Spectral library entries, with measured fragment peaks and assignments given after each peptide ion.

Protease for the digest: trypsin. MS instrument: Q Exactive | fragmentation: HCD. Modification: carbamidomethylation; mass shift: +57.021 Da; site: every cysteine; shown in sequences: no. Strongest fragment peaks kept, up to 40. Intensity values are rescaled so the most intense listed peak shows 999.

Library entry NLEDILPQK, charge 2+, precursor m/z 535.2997
84.04 134 imm E-H2O; 84.08 253 imm K-NH3; 86.10 999 imm L/I;
87.06 105 a1+; 88.04 279 imm D; 101.07 70 imm Q;
102.06 138 imm E; 110.07 83; 120.08 268;
129.07 82; 129.10 442 y1-H2O+; 130.07 78;
130.09 67 y1-NH3+; 132.08 53; 136.08 102;
141.10 72; 143.12 49; 147.11 95 y1+;
155.12 120; 159.09 82; 175.12 72;
183.11 188; 197.13 54; 200.14 813 a2+;
201.12 99; 211.11 49 b2-NH3+; 215.14 80;
226.12 234 PQ internal; 228.13 176 b2+; 245.08 58 ED internal;
258.14 56 y2-NH3+; 260.14 80; 275.17 56 y2+;
299.06 51; 358.16 65 LED internal; 372.22 617 y3+;
485.31 67 y4+; 713.42 79 y6+; 842.46 137 y7+;
1004.53 106
Confidence: 0.99

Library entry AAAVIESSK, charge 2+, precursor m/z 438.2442
70.07 43; 72.08 302 imm V; 84.08 178 imm K-NH3;
86.10 226 imm L/I; 102.06 40 imm E; 110.07 93;
115.09 999 a2+; 120.08 108; 129.10 207 y1-H2O+;
130.09 66 y1-NH3+; 136.08 32; 143.08 960 b2+;
143.12 313 AV-CO internal; 147.11 138 y1+; 159.09 37;
169.10 146; 171.11 140 AV internal; 185.16 55 VI-CO internal;
213.16 45 VI internal; 214.12 419 b3+; 215.14 30 IE-CO internal;
216.13 26 y2-H2O+; 234.14 110 y2+; 243.13 69 IE internal;
284.20 42 AVI internal; 285.19 69 a4+; 313.19 34 b4+;
321.18 272 y3+; 330.17 35 IES internal; 331.69 27 y6++;
363.20 25; 406.70 34; 413.24 27 AVIE internal;
432.21 70 y4-H2O+; 450.22 208 y4+; 492.24 26;
563.30 484 y5+; 662.37 204 y6+; 733.41 270 y7+;
804.45 27 y8+
Confidence: 0.99

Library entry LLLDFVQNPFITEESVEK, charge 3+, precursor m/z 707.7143
175.12 144; 199.18 884 a2+; 215.14 103 IT internal;
217.13 397 PF-CO internal; 226.08 131; 227.18 640 b2+;
228.13 106 VQ internal; 229.12 147 LD internal; 231.10 174 TE internal;
235.11 116 DF-CO internal; 243.11 191 QN internal; 245.13 259 PF internal;
254.15 158; 258.14 162 y2-H2O+; 263.10 163 DF internal;
276.16 194 y2+; 282.14 107; 362.17 119 DFV internal;
375.22 103 y3+; 376.19 259 LDF internal; 462.26 232 y4+;
475.26 137 LDFV internal; 489.27 115 LLDF internal; 525.31 126;
572.28 128; 588.34 106; 591.30 226 y5+;
602.36 105 b5+; 636.28 175; 701.42 114 b6+;
720.34 240 y6+; 820.40 123; 821.39 999 y7+;
829.48 102 b7+; 885.44 130; 926.50 116 b8-NH3+;
934.47 685 y8+; 943.52 252 b8+; 1081.54 200 y9+;
1178.59 455 y10+
Confidence: 0.99